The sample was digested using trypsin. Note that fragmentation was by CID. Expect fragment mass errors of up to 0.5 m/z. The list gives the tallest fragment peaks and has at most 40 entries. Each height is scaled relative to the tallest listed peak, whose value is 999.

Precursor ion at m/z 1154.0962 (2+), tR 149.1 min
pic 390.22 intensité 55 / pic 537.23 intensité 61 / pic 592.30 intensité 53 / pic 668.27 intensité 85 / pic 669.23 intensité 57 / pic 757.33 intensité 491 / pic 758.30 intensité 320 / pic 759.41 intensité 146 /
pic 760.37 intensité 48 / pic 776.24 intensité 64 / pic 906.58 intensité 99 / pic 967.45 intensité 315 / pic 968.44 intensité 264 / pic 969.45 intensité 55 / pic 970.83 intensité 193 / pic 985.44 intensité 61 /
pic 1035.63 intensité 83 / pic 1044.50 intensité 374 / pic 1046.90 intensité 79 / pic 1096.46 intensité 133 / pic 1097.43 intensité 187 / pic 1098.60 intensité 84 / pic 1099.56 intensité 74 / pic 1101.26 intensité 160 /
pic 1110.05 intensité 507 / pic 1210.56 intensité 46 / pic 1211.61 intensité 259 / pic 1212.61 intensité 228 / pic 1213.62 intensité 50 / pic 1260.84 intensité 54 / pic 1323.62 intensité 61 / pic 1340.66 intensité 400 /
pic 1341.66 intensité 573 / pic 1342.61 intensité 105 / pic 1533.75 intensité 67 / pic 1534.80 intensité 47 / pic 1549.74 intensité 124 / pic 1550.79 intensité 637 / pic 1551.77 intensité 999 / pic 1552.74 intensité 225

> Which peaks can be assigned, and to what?
757.33 [y6], 967.45 [y8 +PI], 1096.46 [y9 +E], 759.41 [b5], 985.44 [b7 +PE], 1098.60 [b8 +L], 1211.61 [b9 +L], 1340.66 [b10 +E], 1550.79 [b12 +PI], 970.83 [b15++ +PYE], 1044.50 [b16++ +F], 1110.05 [b17++ +M], 1323.62 [b10-NH3], 1533.75 [b12-NH3], 760.37 [b5 isotope], 1099.56 [b8 isotope], 1212.61 [b9 isotope], 1534.80 [b12-NH3 isotope]

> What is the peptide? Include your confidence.
1. TNGK[TMT6plex]EPELLEPIPYEFMA | 99%

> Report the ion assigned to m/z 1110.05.
m/z 1110.05 is b17++: the first 17 residues (TNGKEPELLEPIPYEFM), charge 2+.

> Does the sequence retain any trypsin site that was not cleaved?
1 left uncut: after K4.

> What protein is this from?
Large ribosomal subunit protein eL21 (RPL21, P46778), residues 143 to 160.